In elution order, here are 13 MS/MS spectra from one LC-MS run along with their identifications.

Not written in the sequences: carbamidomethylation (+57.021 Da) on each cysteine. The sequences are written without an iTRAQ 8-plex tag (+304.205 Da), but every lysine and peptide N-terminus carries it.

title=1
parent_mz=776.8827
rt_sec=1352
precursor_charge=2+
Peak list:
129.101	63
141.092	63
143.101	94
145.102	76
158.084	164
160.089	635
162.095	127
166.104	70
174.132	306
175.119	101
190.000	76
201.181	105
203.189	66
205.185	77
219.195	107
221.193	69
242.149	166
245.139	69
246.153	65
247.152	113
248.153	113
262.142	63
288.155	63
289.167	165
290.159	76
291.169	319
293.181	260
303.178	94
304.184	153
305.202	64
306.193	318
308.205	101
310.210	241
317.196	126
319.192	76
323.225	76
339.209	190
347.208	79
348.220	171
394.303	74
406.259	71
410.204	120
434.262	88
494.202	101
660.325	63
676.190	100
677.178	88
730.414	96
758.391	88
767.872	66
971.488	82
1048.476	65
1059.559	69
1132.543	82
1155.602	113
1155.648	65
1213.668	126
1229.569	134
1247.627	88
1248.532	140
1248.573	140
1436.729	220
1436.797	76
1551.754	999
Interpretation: EAEQMGGELER - 0.90
Peak assignments: 175.119 is y1; 406.259 is a1; 434.262 is b1; 660.325 is y6; 767.872 is parent-H2O 2+; 1048.476 is y9

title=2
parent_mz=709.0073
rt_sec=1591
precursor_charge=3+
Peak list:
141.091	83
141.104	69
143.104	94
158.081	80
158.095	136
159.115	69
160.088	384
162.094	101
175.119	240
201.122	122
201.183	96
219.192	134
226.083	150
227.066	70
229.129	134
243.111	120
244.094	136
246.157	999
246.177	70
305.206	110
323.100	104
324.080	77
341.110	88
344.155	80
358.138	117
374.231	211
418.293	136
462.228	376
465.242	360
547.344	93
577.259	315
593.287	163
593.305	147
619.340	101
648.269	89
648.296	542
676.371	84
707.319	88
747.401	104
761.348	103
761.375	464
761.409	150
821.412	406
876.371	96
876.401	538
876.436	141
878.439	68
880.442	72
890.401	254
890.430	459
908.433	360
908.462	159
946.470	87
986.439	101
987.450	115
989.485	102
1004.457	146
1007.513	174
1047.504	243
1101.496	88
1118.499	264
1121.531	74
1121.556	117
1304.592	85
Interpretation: CQDLSVNQDLADTDAR - 0.99
Peak assignments: 158.095 is y1-NH3; 175.119 is y1; 201.122 is internal-LS; 229.129 is y2-NH3; 243.111 is internal-NQ; 244.094 is internal-QD; 246.157 is y2; 344.155 is y3-NH3; 358.138 is internal-NQD; 462.228 is y4; 465.242 is b1; 577.259 is y5; 593.305 is b2; 648.296 is y6; 761.375 is y7; 821.412 is b4; 876.401 is y8; 890.430 is b5-H2O; 908.433 is b5; 986.439 is y9-H2O; 987.450 is y9-NH3; 989.485 is b6-H2O; 1004.457 is y9; 1007.513 is b6; 1101.496 is y10-NH3; 1118.499 is y10; 1121.556 is b7; 1304.592 is y12

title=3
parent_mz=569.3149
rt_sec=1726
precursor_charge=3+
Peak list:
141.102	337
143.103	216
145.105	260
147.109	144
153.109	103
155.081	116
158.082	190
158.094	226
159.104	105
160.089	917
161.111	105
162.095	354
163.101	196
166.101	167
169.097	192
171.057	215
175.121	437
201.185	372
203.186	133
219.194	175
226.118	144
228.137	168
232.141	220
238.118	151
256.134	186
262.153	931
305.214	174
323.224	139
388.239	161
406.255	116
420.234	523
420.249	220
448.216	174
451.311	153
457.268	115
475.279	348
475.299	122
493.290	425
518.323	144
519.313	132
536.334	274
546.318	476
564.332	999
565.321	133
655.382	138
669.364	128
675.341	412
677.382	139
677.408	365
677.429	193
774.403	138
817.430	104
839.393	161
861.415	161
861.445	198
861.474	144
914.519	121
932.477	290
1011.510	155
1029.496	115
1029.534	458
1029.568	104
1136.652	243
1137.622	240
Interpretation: TSAIPASVNLADSR - 0.99
Peak assignments: 141.102 is internal-PA-CO; 158.094 is y1-NH3; 169.097 is internal-PA; 175.121 is y1; 262.153 is y2; 305.214 is cleaved tag; 406.255 is b1; 448.216 is y4; 475.279 is b2-H2O; 493.290 is b2; 536.334 is a3; 546.318 is b3-H2O; 564.332 is b3; 675.341 is y6; 677.408 is b4; 774.403 is y7; 861.445 is y8; 914.519 is b7-H2O; 932.477 is y9; 1011.510 is y10-H2O; 1029.534 is y10

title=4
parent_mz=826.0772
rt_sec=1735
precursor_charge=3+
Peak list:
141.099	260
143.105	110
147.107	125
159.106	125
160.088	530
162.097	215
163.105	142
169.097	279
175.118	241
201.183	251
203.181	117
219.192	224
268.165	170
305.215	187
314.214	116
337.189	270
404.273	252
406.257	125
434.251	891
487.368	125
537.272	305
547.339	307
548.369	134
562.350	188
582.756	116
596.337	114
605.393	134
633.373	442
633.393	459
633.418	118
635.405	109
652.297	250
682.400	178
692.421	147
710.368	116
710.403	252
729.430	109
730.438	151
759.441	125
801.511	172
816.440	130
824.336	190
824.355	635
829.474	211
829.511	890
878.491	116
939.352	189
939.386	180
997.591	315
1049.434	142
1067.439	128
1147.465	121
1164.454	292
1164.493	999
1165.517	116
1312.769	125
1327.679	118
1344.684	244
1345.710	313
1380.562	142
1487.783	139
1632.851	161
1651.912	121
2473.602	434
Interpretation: VTGAPVPAVSEPQDGDDFQSR - 0.99
Peak assignments: 175.118 is y1; 268.165 is internal-APV; 404.273 is b1; 537.272 is y4; 562.350 is b3; 582.756 is y10 2+; 605.393 is a4; 633.393 is b4; 652.297 is y5; 730.438 is b5; 801.511 is a6; 824.355 is y7; 829.511 is b6; 939.386 is y8; 997.591 is b8; 1049.434 is y9-H2O; 1067.439 is y9; 1147.465 is y10-NH3; 1164.493 is y10; 1380.562 is y12

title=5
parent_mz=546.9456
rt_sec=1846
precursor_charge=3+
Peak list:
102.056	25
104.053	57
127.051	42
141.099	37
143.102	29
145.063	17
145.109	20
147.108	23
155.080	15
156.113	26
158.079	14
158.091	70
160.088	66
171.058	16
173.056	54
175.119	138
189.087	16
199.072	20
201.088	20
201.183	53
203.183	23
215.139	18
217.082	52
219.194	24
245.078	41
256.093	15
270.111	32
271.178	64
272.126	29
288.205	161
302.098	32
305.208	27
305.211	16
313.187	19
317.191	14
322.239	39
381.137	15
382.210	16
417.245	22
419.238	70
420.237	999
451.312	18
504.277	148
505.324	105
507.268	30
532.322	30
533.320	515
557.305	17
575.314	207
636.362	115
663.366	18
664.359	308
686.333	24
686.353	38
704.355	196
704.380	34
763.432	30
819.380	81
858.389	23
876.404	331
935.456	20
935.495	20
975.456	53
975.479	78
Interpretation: DLMVGDEASELR - 0.99
Peak assignments: 102.056 is E immonium; 104.053 is M immonium; 158.091 is y1-NH3; 173.056 is internal-GD; 175.119 is y1; 189.087 is internal-SE-CO; 199.072 is internal-SE-H2O; 201.088 is internal-EA; 217.082 is internal-SE; 245.078 is internal-DE; 271.178 is y2-NH3; 272.126 is internal-VGD; 288.205 is y2; 302.098 is internal-GDE; 305.211 is cleaved tag; 417.245 is y3; 420.237 is b1; 504.277 is y4; 505.324 is a2; 533.320 is b2; 557.305 is y5-H2O; 575.314 is y5; 636.362 is a3; 664.359 is b3; 686.353 is y6-H2O; 704.355 is y6; 763.432 is b4; 819.380 is y7; 858.389 is y8-H2O; 876.404 is y8; 935.495 is b6; 975.479 is y9

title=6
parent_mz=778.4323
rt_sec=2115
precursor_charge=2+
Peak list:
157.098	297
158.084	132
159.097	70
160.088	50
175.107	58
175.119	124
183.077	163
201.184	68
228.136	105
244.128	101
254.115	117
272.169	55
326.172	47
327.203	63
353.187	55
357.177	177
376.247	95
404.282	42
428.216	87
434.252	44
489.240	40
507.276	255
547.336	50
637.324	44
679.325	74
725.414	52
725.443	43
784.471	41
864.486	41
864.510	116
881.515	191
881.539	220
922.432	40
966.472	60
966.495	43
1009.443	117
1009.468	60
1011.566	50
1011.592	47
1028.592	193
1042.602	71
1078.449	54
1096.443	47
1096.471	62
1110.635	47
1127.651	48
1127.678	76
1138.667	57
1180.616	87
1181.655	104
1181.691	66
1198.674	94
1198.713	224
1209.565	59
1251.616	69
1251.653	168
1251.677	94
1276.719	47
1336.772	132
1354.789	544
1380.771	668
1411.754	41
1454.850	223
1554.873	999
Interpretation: ATLYVTAIEDR - 0.90
Peak assignments: 175.119 is y1; 376.247 is b1; 966.495 is y8; 1180.616 is y10

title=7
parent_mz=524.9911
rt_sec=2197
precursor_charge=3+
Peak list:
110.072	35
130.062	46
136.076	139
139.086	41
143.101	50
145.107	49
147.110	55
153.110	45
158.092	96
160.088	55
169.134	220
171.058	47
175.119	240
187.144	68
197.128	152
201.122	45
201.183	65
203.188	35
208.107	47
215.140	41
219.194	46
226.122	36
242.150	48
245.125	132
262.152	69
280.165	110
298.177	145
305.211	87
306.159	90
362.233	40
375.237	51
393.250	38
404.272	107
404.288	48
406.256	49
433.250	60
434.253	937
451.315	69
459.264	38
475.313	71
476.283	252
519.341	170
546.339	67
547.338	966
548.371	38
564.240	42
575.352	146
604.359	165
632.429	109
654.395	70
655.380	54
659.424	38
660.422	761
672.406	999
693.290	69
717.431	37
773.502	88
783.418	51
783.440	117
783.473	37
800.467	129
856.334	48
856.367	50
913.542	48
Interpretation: ELLLQPVTISR - 0.99
Peak assignments: 158.092 is y1-NH3; 169.134 is internal-PV-CO; 175.119 is y1; 187.144 is internal-TI-CO; 197.128 is internal-PV; 201.122 is internal-VT; 215.140 is internal-TI; 242.150 is internal-LQ; 245.125 is y2-NH3; 262.152 is y2; 280.165 is internal-PVT-H2O; 298.177 is internal-PVT; 305.211 is cleaved tag; 375.237 is y3; 406.256 is a1; 434.253 is b1; 459.264 is y4-NH3; 476.283 is y4; 519.341 is a2; 547.338 is b2; 575.352 is y5; 632.429 is a3; 654.395 is y6-H2O; 655.380 is y6-NH3; 660.422 is b3; 672.406 is y6; 773.502 is b4; 783.440 is y7-NH3; 800.467 is y7; 913.542 is y8

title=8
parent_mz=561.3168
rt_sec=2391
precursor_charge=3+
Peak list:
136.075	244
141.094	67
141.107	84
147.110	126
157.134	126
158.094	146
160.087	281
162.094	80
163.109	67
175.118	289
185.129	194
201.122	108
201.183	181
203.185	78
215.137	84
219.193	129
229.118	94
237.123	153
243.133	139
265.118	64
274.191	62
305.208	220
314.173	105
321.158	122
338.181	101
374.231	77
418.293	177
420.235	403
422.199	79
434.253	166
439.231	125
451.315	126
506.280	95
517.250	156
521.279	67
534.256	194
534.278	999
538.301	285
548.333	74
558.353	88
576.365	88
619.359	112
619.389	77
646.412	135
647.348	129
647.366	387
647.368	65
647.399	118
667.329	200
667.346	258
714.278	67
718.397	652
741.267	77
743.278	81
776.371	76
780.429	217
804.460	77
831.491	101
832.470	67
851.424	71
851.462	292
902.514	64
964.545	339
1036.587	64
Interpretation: IASVEYLQEVAR - 0.90
Peak assignments: 136.075 is Y immonium; 158.094 is y1-NH3; 175.118 is y1; 418.293 is b1; 558.353 is b3-H2O; 576.365 is b3

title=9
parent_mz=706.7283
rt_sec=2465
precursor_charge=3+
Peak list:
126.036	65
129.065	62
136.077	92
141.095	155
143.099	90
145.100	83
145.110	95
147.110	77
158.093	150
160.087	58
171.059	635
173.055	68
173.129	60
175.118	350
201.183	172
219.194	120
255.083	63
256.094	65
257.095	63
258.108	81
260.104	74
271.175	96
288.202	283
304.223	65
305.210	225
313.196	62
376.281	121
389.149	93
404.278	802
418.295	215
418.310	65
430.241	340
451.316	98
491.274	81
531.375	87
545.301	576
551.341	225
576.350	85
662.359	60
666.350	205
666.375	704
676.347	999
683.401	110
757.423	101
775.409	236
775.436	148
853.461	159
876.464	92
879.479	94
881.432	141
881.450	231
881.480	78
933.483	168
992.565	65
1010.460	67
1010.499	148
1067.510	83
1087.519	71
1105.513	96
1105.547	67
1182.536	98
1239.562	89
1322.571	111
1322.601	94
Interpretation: LYSGPGIVGNVLVDPSAR - 0.90
Peak assignments: 136.077 is Y immonium; 158.093 is y1-NH3; 175.118 is y1; 305.210 is cleaved tag; 418.295 is b1; 430.241 is y4; 757.423 is y7; 879.479 is b6; 992.565 is b7

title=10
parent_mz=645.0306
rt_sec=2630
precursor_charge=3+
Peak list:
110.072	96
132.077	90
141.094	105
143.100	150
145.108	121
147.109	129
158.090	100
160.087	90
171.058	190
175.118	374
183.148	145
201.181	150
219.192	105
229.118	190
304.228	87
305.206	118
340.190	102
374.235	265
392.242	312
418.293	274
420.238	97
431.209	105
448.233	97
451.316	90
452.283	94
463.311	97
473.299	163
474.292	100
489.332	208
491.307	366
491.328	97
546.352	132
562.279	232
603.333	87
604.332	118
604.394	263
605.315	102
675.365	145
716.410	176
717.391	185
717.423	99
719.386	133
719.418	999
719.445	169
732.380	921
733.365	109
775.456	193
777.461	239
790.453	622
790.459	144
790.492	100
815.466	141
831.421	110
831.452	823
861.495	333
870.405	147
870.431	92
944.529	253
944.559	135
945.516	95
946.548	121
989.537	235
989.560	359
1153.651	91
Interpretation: SVLDAAQIVGLNCLR - 0.99
Peak assignments: 158.090 is y1-NH3; 175.118 is y1; 229.118 is internal-LD; 392.242 is b1; 431.209 is y3-NH3; 448.233 is y3; 463.311 is a2; 473.299 is b2-H2O; 491.307 is b2; 562.279 is y4; 604.394 is b3; 675.365 is y5; 719.418 is b4; 732.380 is y6; 790.459 is b5; 831.452 is y7; 861.495 is b6; 944.529 is y8; 989.560 is b7

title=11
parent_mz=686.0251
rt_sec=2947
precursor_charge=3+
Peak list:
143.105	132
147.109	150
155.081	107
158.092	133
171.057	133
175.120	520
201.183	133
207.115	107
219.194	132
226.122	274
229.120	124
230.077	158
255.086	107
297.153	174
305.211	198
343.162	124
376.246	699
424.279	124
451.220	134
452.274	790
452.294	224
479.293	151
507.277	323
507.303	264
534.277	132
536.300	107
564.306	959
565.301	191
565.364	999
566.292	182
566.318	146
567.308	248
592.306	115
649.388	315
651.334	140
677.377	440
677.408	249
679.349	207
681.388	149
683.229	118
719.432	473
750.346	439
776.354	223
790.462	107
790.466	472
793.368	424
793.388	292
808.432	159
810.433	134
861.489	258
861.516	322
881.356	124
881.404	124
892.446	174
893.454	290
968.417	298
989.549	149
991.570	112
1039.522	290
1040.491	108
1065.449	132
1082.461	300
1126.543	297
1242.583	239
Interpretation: FIPGAALNSMTDMLDR - 0.90
Peak assignments: 158.092 is y1-NH3; 175.120 is y1; 297.153 is internal-PGAA; 305.211 is cleaved tag; 424.279 is a1; 452.274 is b1; 534.277 is y4; 565.364 is b2; 719.432 is b4; 750.346 is y6; 790.466 is b5; 861.516 is b6; 968.417 is y8; 1065.449 is y9-NH3; 1082.461 is y9

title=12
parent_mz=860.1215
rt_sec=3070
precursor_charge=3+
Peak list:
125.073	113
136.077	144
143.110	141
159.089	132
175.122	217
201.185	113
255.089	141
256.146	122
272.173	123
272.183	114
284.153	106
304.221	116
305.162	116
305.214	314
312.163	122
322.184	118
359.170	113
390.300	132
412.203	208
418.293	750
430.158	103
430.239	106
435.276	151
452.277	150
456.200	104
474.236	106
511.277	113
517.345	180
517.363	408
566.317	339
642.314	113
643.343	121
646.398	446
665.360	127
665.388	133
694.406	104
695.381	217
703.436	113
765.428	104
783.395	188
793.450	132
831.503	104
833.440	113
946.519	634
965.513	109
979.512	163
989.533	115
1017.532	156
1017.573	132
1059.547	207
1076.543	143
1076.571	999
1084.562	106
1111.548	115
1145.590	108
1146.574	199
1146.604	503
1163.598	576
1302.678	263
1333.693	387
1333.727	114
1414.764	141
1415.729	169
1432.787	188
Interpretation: IVEGQDAEVGLSPWQVMLFR - 0.99
Peak assignments: 159.089 is W immonium; 305.162 is y2-NH3; 305.214 is cleaved tag; 322.184 is y2; 390.300 is a1; 418.293 is b1; 430.158 is internal-EGQD; 435.276 is y3; 517.363 is b2; 566.317 is y4; 646.398 is b3; 665.388 is y5; 703.436 is b4; 793.450 is y6; 831.503 is b5; 946.519 is b6; 979.512 is y7; 1017.532 is b7; 1059.547 is y8-NH3; 1076.571 is y8; 1145.590 is y9-H2O; 1146.574 is y9-NH3; 1146.604 is b8; 1163.598 is y9; 1302.678 is b10; 1333.693 is y11; 1414.764 is y12-H2O; 1415.729 is y12-NH3; 1432.787 is y12

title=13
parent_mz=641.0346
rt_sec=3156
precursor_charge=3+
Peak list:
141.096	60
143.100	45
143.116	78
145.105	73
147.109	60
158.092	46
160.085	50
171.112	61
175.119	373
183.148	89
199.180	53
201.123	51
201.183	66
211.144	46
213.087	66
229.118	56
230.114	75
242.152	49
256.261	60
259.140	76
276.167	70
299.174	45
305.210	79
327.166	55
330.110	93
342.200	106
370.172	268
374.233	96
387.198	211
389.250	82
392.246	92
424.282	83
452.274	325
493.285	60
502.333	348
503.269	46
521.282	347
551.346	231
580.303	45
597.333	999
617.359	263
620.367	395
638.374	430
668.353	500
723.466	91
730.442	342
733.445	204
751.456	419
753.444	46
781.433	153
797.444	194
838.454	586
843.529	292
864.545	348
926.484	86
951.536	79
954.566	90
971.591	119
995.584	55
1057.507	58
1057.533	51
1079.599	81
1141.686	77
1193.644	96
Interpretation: FVSILMESIPLPDR - 0.90
Peak assignments: 158.092 is y1-NH3; 175.119 is y1; 183.148 is internal-IP-CO; 201.123 is internal-SI; 211.144 is internal-IP; 213.087 is internal-PD; 299.174 is y5 2+; 305.210 is cleaved tag; 370.172 is y3-NH3; 387.198 is y3; 424.282 is a1; 452.274 is b1; 551.346 is b2; 580.303 is y5-NH3; 597.333 is y5; 620.367 is b3-H2O; 638.374 is b3; 723.466 is a4; 733.445 is b4-H2O; 751.456 is b4; 797.444 is y7; 864.545 is b5; 926.484 is y8; 995.584 is b6; 1057.533 is y9; 1193.644 is b8-H2O

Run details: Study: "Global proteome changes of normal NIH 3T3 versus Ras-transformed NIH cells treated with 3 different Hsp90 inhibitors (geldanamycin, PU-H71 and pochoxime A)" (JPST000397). The sample was prepared from Mus musculus. Proteolytic enzyme: trypsin. The peptides were measured on TripleTOF 5600.